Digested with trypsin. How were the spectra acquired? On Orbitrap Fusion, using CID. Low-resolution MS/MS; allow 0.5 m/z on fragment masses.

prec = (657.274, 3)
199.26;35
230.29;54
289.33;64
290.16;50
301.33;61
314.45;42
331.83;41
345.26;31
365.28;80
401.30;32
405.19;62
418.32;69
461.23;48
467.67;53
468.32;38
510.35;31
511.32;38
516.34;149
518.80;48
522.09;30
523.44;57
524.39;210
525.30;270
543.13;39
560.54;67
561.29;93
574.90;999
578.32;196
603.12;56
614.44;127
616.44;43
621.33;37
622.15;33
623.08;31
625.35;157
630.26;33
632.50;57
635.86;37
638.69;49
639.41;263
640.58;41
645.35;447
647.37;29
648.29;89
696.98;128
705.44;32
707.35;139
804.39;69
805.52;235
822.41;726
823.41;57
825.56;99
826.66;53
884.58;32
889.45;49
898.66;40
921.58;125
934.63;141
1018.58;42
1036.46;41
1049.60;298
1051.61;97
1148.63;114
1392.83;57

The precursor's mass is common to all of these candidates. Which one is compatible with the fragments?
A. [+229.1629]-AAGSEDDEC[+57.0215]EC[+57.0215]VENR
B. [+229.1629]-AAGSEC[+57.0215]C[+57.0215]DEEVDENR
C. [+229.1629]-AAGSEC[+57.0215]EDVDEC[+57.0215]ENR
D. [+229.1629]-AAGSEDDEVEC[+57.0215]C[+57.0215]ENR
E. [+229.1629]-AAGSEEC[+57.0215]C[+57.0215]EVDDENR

C, namely [+229.1629]-AAGSEC[+57.0215]EDVDEC[+57.0215]ENR. b and y ions matched in the spectrum: 5 for A, 7 for B, 17 for C, 7 for D and 9 for E.

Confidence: firm, 99%
Peak annotations:
289.33 y2
418.32 y3
578.32 y4
707.35 y5
822.41 y6
921.58 y7
461.23 y7²⁺
1036.46 y8
518.80 y8²⁺
301.33 b1
645.35 b5
805.52 b6
934.63 b7
1049.60 b8
525.30 b8²⁺
1148.63 b9
574.90 b9²⁺
632.50 b10²⁺
1392.83 b11
696.98 b11²⁺
898.66 b14²⁺
561.29 y4-NH3
804.39 y6-H2O
889.45 b14-H2O²⁺
516.34 b4 or b8-H2O²⁺
823.41 y6 13C